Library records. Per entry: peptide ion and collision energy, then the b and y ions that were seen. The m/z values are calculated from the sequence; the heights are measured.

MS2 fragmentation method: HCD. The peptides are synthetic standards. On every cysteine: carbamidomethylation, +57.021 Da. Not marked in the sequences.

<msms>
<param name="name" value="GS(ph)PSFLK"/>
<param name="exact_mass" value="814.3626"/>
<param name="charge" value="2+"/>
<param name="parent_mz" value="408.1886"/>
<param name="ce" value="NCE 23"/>
<masses>147.113 225.027 260.197 296.179 407.265 494.297 591.350</masses>
<heights>32 37 7 39 4 19 100</heights>
<ion>"y_1" "b_2" "y_2" "y_5++" "y_3" "y_4" "y_5"</ion>
</msms>

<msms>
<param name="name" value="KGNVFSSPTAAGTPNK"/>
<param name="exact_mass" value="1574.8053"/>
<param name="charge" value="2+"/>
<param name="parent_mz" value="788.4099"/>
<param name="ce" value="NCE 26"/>
<masses>147.113 186.124 261.156 300.167 358.208 399.235 459.256 516.278 530.775 546.303 559.285 587.315 609.809 633.336 658.352 715.357 720.367 724.362 759.400 856.452 918.468 943.484 989.505 1030.516 1060.542 1117.564 1177.585 1218.611 1276.653 1390.696 1429.707 1447.718</masses>
<heights>6 4 6 6 100 24 7 13 2 19 2 12 3 9 6 2 16 2 2 27 3 16 8 28 10 7 32 42 3 2 3 11</heights>
<ion>"y_1" "b_2" "y_2" "b_3" "y_3" "b_4" "y_4" "y_5" "b_11++" "b_5" "b_12++" "y_6" "b_13++" "b_6" "y_7" "b_15++" "b_7" "y_15++" "y_8" "y_9" "b_9" "y_10" "b_10" "y_11" "b_11" "b_12" "y_12" "b_13" "y_13" "y_14" "b_15" "y_15"</ion>
</msms>

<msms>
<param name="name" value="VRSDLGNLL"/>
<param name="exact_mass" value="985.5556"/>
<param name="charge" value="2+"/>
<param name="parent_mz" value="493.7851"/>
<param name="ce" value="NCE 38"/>
<masses>132.102 245.186 256.177 458.236 571.320 628.341 742.384 855.468</masses>
<heights>12 7 3 37 15 26 100 5</heights>
<ion>"y_1" "y_2" "b_2" "b_4" "b_5" "b_6" "b_7" "b_8"</ion>
</msms>

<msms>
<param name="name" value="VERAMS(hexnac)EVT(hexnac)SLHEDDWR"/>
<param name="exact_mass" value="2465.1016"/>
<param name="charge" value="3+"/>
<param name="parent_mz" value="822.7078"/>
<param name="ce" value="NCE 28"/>
<masses>175.119 361.198 385.219 429.180 476.225 529.239 591.252 720.295 857.354 970.438 1006.451 1053.463 1057.470 1105.519 1361.597</masses>
<heights>1 100 1 6 8 4 4 7 14 1 3 3 4 1 1</heights>
<ion>"y_1" "y_2" "b_3" "y_6++" "y_3" "y_8++" "y_4" "y_5" "y_6" "y_7" "b_7" "b_15++" "y_8" "b_8" "y_9"</ion>
</msms>

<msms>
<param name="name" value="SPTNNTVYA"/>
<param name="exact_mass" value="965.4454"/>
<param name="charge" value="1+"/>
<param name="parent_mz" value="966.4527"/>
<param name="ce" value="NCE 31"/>
<masses>185.092 253.118 286.140 400.183 514.226 615.273 714.342 877.405 879.421</masses>
<heights>26 20 20 56 69 100 48 13 5</heights>
<ion>"b_2" "y_2" "b_3" "b_4" "b_5" "b_6" "b_7" "b_8" "y_8"</ion>
</msms>

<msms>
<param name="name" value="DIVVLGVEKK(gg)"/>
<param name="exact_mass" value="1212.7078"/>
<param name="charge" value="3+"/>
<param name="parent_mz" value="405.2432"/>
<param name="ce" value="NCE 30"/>
<masses>229.118 261.156 309.184 328.187 389.251 394.237 427.255 518.293 617.362 674.383 787.467 886.536</masses>
<heights>56 20 5 12 38 14 4 31 40 100 87 5</heights>
<ion>"b_2" "y_1" "y_4++" "b_3" "y_2" "y_6++" "b_4" "y_3" "y_4" "y_5" "y_6" "y_7"</ion>
</msms>